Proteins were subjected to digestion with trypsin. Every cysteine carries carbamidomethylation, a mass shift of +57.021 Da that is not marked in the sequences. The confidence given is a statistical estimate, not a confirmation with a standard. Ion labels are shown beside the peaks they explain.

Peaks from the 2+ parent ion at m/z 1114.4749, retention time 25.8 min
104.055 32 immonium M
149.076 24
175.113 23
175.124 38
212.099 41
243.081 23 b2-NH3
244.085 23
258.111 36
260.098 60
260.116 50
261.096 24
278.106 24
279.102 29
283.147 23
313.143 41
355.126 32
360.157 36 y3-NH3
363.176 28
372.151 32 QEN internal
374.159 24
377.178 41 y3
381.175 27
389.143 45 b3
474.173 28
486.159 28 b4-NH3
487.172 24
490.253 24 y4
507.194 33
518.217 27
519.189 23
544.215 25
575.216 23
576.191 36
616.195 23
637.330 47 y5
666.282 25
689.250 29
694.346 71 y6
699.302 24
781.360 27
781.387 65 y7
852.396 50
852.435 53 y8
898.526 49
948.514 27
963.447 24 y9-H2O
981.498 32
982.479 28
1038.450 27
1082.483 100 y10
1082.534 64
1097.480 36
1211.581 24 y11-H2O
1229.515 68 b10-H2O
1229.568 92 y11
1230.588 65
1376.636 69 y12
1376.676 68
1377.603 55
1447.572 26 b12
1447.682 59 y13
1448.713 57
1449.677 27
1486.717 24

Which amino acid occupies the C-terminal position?
R, that is, arginine.

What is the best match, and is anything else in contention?
* MQENYDAFFTEASGFLSDR, high, 99%